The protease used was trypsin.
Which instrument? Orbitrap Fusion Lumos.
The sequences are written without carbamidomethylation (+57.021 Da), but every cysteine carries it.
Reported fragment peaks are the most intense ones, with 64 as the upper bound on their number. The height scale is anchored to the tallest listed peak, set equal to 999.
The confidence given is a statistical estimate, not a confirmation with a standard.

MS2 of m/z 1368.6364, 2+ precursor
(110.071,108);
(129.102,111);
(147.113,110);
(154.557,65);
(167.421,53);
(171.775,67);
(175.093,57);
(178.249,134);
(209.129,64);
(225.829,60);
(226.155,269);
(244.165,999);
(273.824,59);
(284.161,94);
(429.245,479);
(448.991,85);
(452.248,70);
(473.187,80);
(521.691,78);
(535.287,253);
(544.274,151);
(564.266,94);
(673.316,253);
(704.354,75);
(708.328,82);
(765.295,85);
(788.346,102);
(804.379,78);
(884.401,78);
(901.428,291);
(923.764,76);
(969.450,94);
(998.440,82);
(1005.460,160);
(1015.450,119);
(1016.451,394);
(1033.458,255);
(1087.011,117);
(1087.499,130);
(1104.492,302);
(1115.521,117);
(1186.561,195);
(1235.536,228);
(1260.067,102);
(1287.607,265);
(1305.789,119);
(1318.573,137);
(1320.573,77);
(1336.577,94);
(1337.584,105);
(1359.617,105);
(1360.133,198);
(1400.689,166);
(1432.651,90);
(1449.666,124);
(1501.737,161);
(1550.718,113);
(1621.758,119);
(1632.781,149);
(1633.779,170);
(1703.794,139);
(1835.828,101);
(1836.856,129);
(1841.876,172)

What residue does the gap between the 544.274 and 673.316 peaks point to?
Subtraction gives 129.042, which matches the residue mass of glutamate (E) (129.043).

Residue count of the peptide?
26 residues long.

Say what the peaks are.
y1 +K at 147.113, y2 +P at 244.165, y4 +GQ at 429.245, y5 +N[+0.9840] at 544.274, y6 +E at 673.316, y7 +D at 788.346, y8 +L at 901.428, y9 +D at 1016.451, y10 +V at 1115.521, y11 +A at 1186.561, y12 +T at 1287.607, y13 +L at 1400.689, y14 +T at 1501.737, y15 +M at 1632.781, y21++ at 1087.011, b5 at 564.266, b7 +SG at 708.328, b10 +STH at 1033.458, b11 +A at 1104.492, b12 +M at 1235.536, b13 +T at 1336.577, b14 +L at 1449.666, b15 +T at 1550.718, b16 +A at 1621.758, b18 +VD at 1835.828, y1-H2O at 129.102, y2-H2O at 226.155, y8-NH3 at 884.401, y9-H2O at 998.440, y24-NH3++ at 1260.067, b3-H2O at 284.161, b10-H2O at 1015.450, b13-H2O at 1318.573, a10 at 1005.460, prec-H2O++ at 1359.617, prec-NH3++ at 1360.133, internal DLDE at 473.187, imm(H) at 110.071, b13 13C at 1337.584, y15 13C at 1633.779

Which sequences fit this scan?
ISTFDSGSTHAMTLTAVDLDEN[+0.9840]GQPK - 99%